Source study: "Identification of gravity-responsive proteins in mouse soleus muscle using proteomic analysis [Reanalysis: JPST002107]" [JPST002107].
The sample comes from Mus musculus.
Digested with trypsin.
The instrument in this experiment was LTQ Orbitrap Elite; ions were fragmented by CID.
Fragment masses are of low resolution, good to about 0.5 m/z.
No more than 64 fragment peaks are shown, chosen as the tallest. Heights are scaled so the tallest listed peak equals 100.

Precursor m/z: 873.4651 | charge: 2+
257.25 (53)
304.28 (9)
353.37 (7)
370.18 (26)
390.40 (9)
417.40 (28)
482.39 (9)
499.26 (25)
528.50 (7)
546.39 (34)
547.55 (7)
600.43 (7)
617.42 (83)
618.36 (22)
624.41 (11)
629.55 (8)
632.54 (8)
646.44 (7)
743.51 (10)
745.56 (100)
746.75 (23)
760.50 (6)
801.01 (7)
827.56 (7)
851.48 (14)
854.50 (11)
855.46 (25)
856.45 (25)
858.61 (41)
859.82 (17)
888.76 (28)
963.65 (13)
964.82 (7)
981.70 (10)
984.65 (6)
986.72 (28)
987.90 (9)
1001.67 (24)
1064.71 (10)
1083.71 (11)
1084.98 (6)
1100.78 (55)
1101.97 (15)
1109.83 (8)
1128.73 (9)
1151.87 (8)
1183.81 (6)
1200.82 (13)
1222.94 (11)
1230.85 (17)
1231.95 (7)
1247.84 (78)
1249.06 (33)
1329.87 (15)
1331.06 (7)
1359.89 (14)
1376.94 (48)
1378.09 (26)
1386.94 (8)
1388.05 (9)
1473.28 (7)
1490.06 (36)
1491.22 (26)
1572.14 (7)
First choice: [+57.0215]-AQLEFNQIKAEIER - 70%
Neutral mass: 1744.916 Da
Matched peaks: 257.25 (b2) | 304.28 (y2) | 353.37 (b3-17) | 417.40 (y3) | 482.39 (b4-17) | 499.26 (b4) | 528.50 (y4-18) | 546.39 (y4) | 547.55 (y4 M+1) | 600.43 (y5-17) | 617.42 (y5) | 618.36 (y5 M+1) | 624.41 (y10^2+) | 629.55 (b5-17) | 646.44 (b5) | 743.51 (b6-17) | 745.56 (y6) | 746.75 (y6 M+1) | 760.50 (b6) | 858.61 (y7) | 984.65 (b8-17) | 986.72 (y8) | 987.90 (y8 M+1) | 1001.67 (b8) | 1083.71 (y9-17) | 1100.78 (y9) | 1101.97 (y9 M+1) | 1183.81 (b10-17) | 1200.82 (b10) | 1230.85 (y10-17) | 1231.95 (y10-17 M+1) | 1247.84 (y10) | 1329.87 (b11) | 1331.06 (b11 M+1) | 1359.89 (y11-17) | 1376.94 (y11) | 1378.09 (y11 M+1) | 1490.06 (y12) | 1491.22 (y12 M+1) | 1572.14 (b13)